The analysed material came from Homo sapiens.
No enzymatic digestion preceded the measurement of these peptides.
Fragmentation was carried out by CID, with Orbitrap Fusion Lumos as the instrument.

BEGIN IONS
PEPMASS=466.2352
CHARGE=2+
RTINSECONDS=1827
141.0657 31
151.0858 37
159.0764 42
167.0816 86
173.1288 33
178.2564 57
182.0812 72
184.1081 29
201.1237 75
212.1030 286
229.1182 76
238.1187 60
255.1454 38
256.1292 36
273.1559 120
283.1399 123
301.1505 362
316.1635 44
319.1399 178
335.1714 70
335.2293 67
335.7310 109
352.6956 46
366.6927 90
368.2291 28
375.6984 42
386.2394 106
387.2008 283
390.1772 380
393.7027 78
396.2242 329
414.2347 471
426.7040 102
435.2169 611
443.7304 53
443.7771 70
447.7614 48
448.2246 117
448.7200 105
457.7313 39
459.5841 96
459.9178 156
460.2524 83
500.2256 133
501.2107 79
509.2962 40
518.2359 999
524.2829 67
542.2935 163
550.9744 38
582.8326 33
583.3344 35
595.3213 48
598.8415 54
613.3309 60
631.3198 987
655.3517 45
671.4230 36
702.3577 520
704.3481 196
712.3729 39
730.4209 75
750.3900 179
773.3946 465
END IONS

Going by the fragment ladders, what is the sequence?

Neutral precursor mass: 930.456 Da, from m/z 466.2352 at charge 2+.

y series, reading in from the C-terminus, initial value water plus a proton (19.018):
y1 182.0812: +163.0634 = Y
y2 319.1399: +137.0587 = H
y3 390.1772: +71.0373 = A
y4 518.2359: +128.0587 = Q
y5 631.3198: +113.0839 = L/I
y6 702.3577: +71.0379 = A
y7 773.3946: +71.0369 = A
Spacing between the final y ion and MH+: 158.07 = maybe A + S, or G + T; order not shown

Beginning at a proton (1.007), read the b ions from the N-terminus:
b2 159.0764: +158.0691 = maybe A + S, or G + T; order not shown
b4 301.1505: +142.0741 = possibly A + A
b5 414.2347: +113.0842 = L/I
b6 542.2935: +128.0588 = Q
b7 613.3309: +71.0374 = A
b8 750.3900: +137.0591 = H
Remaining mass between the last b ion and MH+ - H2O: 163.06 = Y

Result: (158.0691 Da)AALQAHY, incomplete where a mass is shown. Leu and Ile weigh the same, so both are written L.

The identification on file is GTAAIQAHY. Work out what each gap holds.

GT weighs 158.069, for the gap of 158.0691.
Its calculated mass is 930.456 Da, and the precursor gives 930.456.

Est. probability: 0.99
Peak assignments: 518.24 is y4; 631.32 is y5; 702.36 is y6; 414.23 is b5; 773.39 is y7; 390.18 is y3; 301.15 is b4; 396.22 is b5-H2O; 212.10 is b3-H2O; 387.20 is y7^2+; 750.39 is b8; 319.14 is y2; 542.29 is b6; 500.23 is y4-H2O; 283.14 is b4-H2O; 273.16 is a4; 386.24 is a5; 366.69 is b8-H2O^2+; 501.21 is y4-NH3; 182.08 is y1; 524.28 is b6-H2O; 613.33 is b7; 595.32 is b7-H2O; 316.16 is y5^2+; 159.08 is b2; 375.70 is b8^2+; 141.07 is b2-H2O